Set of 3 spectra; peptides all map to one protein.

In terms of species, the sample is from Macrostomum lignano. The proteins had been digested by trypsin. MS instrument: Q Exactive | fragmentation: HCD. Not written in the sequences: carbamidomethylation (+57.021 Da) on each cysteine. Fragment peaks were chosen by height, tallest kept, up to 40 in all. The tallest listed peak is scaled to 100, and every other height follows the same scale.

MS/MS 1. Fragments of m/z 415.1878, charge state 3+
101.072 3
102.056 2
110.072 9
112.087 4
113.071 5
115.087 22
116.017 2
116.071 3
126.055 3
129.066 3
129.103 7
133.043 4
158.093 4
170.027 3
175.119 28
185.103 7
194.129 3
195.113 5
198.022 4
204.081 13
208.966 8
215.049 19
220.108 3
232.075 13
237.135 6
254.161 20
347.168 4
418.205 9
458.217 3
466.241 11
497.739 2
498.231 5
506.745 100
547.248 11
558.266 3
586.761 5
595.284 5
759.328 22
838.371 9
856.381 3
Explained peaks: 175.119 is y1 +R | 347.168 is y3 +GD | 418.205 is y4 +A | 547.248 is y5 +E | 759.328 is y7 +PD | 458.217 is y8++ +R | 506.745 is y9++ +P | 586.761 is y10++ +C | 232.075 is b2 +AC | 158.093 is y1-NH3 | 497.739 is y9-H2O++ | 498.231 is y9-NH3++ | 204.081 is a2 | 101.072 is int. AG-CO | 129.066 is int. AG | 254.161 is int. PR | 466.241 is int. PRPD | 595.284 is int. PRPDE | 102.056 is immonium E | 112.087 is immonium R-NH3 | 133.043 is immonium C(cam)
Putative IDs: {"ACPRPDEAGDR": "99%"}

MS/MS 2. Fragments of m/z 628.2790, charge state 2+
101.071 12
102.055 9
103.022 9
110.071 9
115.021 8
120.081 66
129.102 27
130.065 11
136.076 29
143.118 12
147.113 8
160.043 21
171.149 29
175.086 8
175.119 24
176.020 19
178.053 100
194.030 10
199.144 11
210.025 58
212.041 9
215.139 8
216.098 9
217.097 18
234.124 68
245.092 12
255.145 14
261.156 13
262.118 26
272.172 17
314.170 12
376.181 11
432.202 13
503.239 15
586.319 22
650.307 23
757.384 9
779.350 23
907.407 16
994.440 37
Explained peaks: 175.119 is y1 +R | 272.172 is y2 +P | 432.202 is y3 +C | 503.239 is y4 +A | 650.307 is y5 +F | 779.350 is y6 +E | 907.407 is y7 +Q | 994.440 is y8 +S | 262.118 is b2 +NF | 255.145 is y2-NH3 | 245.092 is b2-NH3 | 234.124 is a2 | 216.098 is int. SQ | 101.071 is immonium Q | 102.055 is immonium E | 120.081 is immonium F
Putative IDs: {"NFSQEFACPR": "99%"}

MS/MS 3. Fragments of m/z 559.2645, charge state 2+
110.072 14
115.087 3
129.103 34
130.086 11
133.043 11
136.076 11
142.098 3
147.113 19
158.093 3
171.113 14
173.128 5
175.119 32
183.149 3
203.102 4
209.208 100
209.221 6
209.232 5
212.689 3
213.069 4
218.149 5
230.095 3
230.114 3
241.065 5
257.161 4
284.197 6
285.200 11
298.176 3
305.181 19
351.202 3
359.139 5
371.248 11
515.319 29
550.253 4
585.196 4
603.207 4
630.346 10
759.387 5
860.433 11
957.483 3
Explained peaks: 147.113 is y1 +K | 218.149 is y2 +A | 305.181 is y3 +S | 515.319 is y5 +PL | 630.346 is y6 +D | 759.387 is y7 +E | 860.433 is y8 +T | 957.483 is y9 +P | 359.139 is b3 +CPT | 603.207 is b5 +ED | 129.103 is y1-H2O | 130.086 is y1-NH3 | 585.196 is b5-H2O | 133.043 is a1 | 230.095 is a2 | 550.253 is precursor-H2O++ | 298.176 is int. PLS
Putative IDs: {"CPTEDPLSAK": "99%"}

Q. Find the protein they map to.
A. Pacifastin domain-containing protein (A0A1I8G3C6).

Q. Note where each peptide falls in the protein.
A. CPTEDPLSAK (66-75), NFSQEFACPR (179-188), ACPRPDEAGDR (225-235).

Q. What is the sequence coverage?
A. In residues: 31 of 325, or 10%.